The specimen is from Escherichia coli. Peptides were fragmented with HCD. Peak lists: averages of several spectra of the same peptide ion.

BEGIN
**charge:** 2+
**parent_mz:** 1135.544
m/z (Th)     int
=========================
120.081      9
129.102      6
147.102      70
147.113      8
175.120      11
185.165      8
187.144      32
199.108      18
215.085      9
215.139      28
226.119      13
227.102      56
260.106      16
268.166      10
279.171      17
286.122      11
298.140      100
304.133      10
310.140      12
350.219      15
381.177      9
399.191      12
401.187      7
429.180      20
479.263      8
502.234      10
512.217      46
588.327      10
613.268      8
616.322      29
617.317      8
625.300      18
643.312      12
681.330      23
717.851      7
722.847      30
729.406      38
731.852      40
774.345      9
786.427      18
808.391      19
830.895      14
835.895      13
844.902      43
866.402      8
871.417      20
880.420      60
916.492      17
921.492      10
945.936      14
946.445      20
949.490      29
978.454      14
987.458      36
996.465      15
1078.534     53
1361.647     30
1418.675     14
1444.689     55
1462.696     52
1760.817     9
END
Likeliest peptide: VLHEHLGYEGPETPEAMTLF (prob. 99%)
PTMs: none
Elemental formula: C103H152N24O32S
Calculated monoisotopic mass: 2269.0725 Da
Residues whose order the peaks leave open: V1-H3, G10-E12, P14-E15, L19-F20
Marked peaks:
120.081  immonium F
185.165  a2
187.144  int TL-CO
199.108  int TP
215.139  int TL
227.102  int PE
279.171  y2
286.122  int AMT-H2O
298.140  int PEA
304.133  int AMT
350.219  b3
399.191  int TPEA
429.180  int PEAM
479.263  b4
588.327  a5
616.322  b5
617.317  b5 iso1
643.312  int PEAMTL
681.330  b12++
722.847  b13-H2O++
729.406  b6
731.852  b13++
786.427  b7
808.391  y7
835.895  b15-H2O++
844.902  b15++
871.417  b16-H2O++
880.420  b16++
921.492  a8
945.936  b17++
946.445  b17++ iso1
949.490  b8
987.458  b18-H2O++
996.465  b18++
1078.534  b9
1361.647  b12
1444.689  b13-H2O
1462.696  b13